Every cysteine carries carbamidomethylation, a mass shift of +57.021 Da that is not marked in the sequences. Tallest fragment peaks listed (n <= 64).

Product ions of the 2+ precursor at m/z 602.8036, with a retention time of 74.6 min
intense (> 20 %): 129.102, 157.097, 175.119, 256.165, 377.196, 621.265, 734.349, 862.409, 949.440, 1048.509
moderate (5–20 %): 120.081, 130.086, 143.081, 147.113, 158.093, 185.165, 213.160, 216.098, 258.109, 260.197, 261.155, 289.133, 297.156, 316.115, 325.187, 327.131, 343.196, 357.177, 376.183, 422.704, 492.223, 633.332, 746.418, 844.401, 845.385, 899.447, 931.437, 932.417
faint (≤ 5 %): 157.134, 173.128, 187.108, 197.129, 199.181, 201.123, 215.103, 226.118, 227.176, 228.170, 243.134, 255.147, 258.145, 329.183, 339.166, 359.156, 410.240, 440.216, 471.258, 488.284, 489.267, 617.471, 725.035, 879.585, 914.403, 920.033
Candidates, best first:
1. [Carbamyl]-LVSQIEDAMR 99%
Theoretical neutral mass: 1203.5918 Da
Error: +0.7 ppm
Backbone bonds with an ion: 9 of 9
Source protein: Mediator of RNA polymerase II transcription subunit 15 (MED15, Q96RN5)
Protein positions: 19-28
Precursor neutral mass: 1203.593 Da
Residues the ladder does not order: none
Peak annotations: a1+ at 129.102; b1+ at 157.097; y1-NH3+ at 158.093; y1+ at 175.119; int. VS at 187.108; int. SQ at 216.098; a2+ at 228.170; int. IE at 243.134; b2+ at 256.165; y2-NH3+ at 289.133; int. EDA at 316.115; b3-H2O+ at 325.187; int. SQI at 329.183; b3+ at 343.196; y3+ at 377.196; y7-H2O++ at 422.704; b4+ at 471.258; y4+ at 492.223; y5+ at 621.265; y6+ at 734.349; y7-H2O+ at 844.401; y7-NH3+ at 845.385; y7+ at 862.409; b8+ at 899.447; y8-H2O+ at 931.437; y8-NH3+ at 932.417; y8+ at 949.440; y9+ at 1048.509

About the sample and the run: Species: Homo sapiens. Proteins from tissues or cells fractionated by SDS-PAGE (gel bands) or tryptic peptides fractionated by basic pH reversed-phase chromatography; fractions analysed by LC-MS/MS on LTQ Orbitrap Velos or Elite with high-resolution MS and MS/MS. Sample details: clinical group: histologically normal; time: adult; material: CD4+ T cells; extract: basic reversed-phase peptide fractionation; method: basic reversed-phase fractionation, LTQ Orbitrap Elite; fraction: 09. Enzyme: trypsin. Fragmentation = HCD.